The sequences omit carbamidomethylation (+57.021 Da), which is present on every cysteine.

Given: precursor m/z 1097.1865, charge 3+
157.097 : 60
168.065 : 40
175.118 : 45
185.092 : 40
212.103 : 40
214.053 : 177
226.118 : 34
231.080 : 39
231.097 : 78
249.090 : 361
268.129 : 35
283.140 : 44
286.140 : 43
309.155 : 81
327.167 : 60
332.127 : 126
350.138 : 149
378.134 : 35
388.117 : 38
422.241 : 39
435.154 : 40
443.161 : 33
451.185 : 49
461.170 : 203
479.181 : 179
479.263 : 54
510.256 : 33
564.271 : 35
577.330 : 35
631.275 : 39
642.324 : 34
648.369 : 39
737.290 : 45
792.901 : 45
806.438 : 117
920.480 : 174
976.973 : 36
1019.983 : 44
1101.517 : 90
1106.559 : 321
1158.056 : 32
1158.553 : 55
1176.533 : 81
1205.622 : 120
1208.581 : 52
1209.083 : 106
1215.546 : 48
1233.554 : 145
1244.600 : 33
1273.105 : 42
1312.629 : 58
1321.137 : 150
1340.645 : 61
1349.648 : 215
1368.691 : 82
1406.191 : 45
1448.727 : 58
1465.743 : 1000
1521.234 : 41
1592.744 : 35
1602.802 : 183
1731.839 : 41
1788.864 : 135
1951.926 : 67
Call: TM[+15.9949]TEIGPGATIYSYGEHPYVWNGTASTLTR
Reliability: very strong
Mods: oxidation on M2
Chemical formula: C146H217N37O48S
Theoretical neutral mass: 3288.5397 Da
Precursor error: -0.6 ppm
Matched intensity: 85%
Bonds covered: 22 of 29
Organism: Flavobacterium johnsoniae
Order taken from the database: T1-M2, P7-A9, G23-T24, S26-T29
Matched peaks:
157.097 : 60 (n/a)
168.065 : 40 (n/a)
175.118 : 45 (y1)
185.092 : 40 (b2-CH4SO)
212.103 : 40 (internal GPG)
214.053 : 177 (n/a)
226.118 : 34 (internal PGA)
231.080 : 39 (b2-H2O)
231.097 : 78 (internal TE)
249.090 : 361 (b2)
268.129 : 35 (n/a)
283.140 : 44 (internal GPGA)
286.140 : 43 (b3-CH4SO)
309.155 : 81 (n/a)
327.167 : 60 (internal PGAT)
332.127 : 126 (b3-H2O)
350.138 : 149 (b3)
378.134 : 35 (internal M[+15.9949]TE)
388.117 : 38 (n/a)
422.241 : 39 (n/a)
435.154 : 40 (n/a)
443.161 : 33 (n/a)
451.185 : 49 (a4)
461.170 : 203 (b4-H2O)
479.181 : 179 (b4)
479.263 : 54 (n/a)
510.256 : 33 (n/a)
564.271 : 35 (n/a)
577.330 : 35 (y5)
631.275 : 39 (b6-H2O)
642.324 : 34 (n/a)
648.369 : 39 (y6)
737.290 : 45 (n/a)
792.901 : 45 (y14-H2O++)
806.438 : 117 (y8)
920.480 : 174 (y9)
976.973 : 36 (n/a)
1019.983 : 44 (y18++)
1101.517 : 90 (y19++)
1106.559 : 321 (y10)
1158.056 : 32 (y20++)
1158.553 : 55 (y20++ M+1)
1176.533 : 81 (b21-H2O++)
1205.622 : 120 (y11)
1208.581 : 52 (y21++)
1209.083 : 106 (y21++ M+1)
1215.546 : 48 (n/a)
1233.554 : 145 (b22-H2O++)
1244.600 : 33 (n/a)
1273.105 : 42 (n/a)
1312.629 : 58 (y24-NH3++)
1321.137 : 150 (y24++)
1340.645 : 61 (y25-H2O++)
1349.648 : 215 (y25++)
1368.691 : 82 (y12)
1406.191 : 45 (y26++)
1448.727 : 58 (y13-NH3)
1465.743 : 1000 (y13)
1521.234 : 41 (y28++)
1592.744 : 35 (n/a)
1602.802 : 183 (y14)
1731.839 : 41 (y15)
1788.864 : 135 (y16)
1951.926 : 67 (y17)

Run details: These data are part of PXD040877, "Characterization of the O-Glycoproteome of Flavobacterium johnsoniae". This one is from Flavobacterium johnsoniae UW101. Recorded for this sample: strain: UW101; extract: SDS-PAGE gel bands, trypsin digest. Proteolytic enzyme: trypsin. Recorded on Orbitrap Fusion Lumos.